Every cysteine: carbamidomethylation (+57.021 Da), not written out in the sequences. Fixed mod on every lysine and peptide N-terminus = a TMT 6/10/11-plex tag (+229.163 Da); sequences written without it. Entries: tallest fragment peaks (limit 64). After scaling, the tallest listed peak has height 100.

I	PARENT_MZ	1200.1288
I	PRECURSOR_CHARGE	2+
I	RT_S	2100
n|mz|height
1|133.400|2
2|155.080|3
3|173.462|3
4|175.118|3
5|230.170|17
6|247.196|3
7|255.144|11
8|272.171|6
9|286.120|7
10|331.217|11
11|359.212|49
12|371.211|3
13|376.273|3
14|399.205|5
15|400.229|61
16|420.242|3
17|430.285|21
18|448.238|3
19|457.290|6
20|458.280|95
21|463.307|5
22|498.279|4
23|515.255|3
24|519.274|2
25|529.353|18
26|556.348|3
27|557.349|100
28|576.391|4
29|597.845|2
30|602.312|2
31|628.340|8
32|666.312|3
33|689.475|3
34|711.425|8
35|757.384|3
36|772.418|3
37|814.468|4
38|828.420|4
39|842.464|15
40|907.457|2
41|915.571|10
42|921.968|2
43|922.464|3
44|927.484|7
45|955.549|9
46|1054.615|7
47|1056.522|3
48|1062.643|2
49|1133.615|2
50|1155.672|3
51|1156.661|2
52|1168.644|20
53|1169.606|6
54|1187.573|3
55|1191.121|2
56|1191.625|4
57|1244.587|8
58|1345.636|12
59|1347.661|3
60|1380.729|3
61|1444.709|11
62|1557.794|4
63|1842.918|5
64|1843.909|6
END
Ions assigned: 155.080: int(PG); 175.118: y(1); 230.170: intact tag; 255.144: y(2)-NH3; 272.171: y(2); 286.120: int(PGM); 331.217: a(1); 359.212: b(1); 399.205: int(PGMI); 400.229: y(4); 430.285: a(2); 458.280: b(2); 515.255: y(5); 529.353: a(3); 557.349: b(3); 628.340: y(6); 711.425: b(5); 757.384: y(7); 814.468: a(6); 828.420: y(8); 842.464: b(6); 921.968: y(18)²⁺; 922.464: y(18)²⁺ 13C; 927.484: y(9); 955.549: b(7); 1054.615: b(8); 1056.522: y(10); 1155.672: b(9); 1187.573: y(11); 1191.121: p-H2O²⁺; 1191.625: p-NH3²⁺; 1244.587: y(12); 1345.636: y(13); 1444.709: y(14); 1557.794: y(15); 1842.918: y(18); 1843.909: y(18) 13C
Rank 1: EVVPGMIVTGMEVAEIDGAPR
Conf.: very strong, 99%
Calculated monoisotopic mass: 2398.2439 Da | Backbone bonds with an ion: 18 of 20 | Organism: Arabidopsis thaliana | Neutral mass: 2398.243 Da

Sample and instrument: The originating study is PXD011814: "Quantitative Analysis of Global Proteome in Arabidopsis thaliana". Organism(s): Arabidopsis thaliana. Sample conditions: material: seedling. Digestion was done with trypsin. Precursors were fragmented using HCD; instrument: Q Exactive.